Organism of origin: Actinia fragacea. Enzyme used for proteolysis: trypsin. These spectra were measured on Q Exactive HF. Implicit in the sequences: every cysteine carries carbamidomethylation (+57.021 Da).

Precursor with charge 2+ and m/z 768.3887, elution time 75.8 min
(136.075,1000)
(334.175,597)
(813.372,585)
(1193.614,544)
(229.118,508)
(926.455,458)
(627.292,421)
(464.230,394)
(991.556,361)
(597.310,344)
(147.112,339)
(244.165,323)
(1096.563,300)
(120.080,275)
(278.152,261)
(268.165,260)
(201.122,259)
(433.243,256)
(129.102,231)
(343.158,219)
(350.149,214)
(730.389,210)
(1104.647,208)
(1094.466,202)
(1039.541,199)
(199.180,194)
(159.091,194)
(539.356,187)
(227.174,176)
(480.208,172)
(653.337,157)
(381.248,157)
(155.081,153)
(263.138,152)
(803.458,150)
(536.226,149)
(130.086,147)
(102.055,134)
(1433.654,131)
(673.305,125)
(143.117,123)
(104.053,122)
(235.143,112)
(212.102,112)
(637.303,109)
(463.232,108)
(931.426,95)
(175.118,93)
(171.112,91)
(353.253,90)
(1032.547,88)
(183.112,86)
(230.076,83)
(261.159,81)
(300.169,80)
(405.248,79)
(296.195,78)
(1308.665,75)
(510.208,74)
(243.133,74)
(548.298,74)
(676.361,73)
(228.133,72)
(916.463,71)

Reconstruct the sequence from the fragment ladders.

For precursor m/z 768.3887 and charge 2+: neutral mass 1534.763 Da.

Starting from water plus a proton (19.018), the y series reads from the C-terminus:
y1 147.112: +128.094 = K
y2 278.152: +131.040 = M
y3 464.230: +186.078 = W
y4 627.292: +163.062 = Y
y5 813.372: +186.080 = W
y6 926.455: +113.083 = L/I
y7 1039.541: +113.086 = L/I
y8 1096.563: +57.022 = G
y9 1193.614: +97.051 = P
Step from the last y ion to MH+: 342.16 = an open gap

Here is the b series, read from the N-terminus and starting from a proton (1.007):
b2 229.118: +228.111 = possibly D + L/I, or E + V, or M + P (order not shown)
b3 343.158: +114.040 = N

Result: [gap 228.111]NPGLLWYWMK, incomplete where a mass is shown. L is written for L/I.

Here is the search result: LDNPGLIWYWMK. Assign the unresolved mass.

LD weighs 228.111, for the gap of 228.111.
Peptide mass: 1534.764 Da (calculated).

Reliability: secure, 99%
Explained peaks: imm. M = 104.053 | y1-H2O = 129.102 | y1-NH3 = 130.086 | imm. Y = 136.075 | GL-CO internal = 143.117 | y1 = 147.112 | PG internal = 155.081 | imm. W = 159.091 | GL internal = 171.112 | LI-CO internal = 199.180 | a2 = 201.122 | NP internal = 212.102 | LI internal = 227.174 | b2 = 229.118 | DN internal = 230.076 | PGL internal = 268.165 | y2 = 278.152 | IW internal = 300.169 | b3 = 343.158 | WY internal = 350.149 | PGLI internal = 381.248 | IWY internal = 463.232 | y3 = 464.230 | b5-NH3 = 480.208 | WYW internal = 536.226 | y9(2+) = 597.310 | y4 = 627.292 | PGLIWY internal = 730.389 | y5 = 813.372 | y6 = 926.455 | y7 = 1039.541 | y8 = 1096.563 | y9 = 1193.614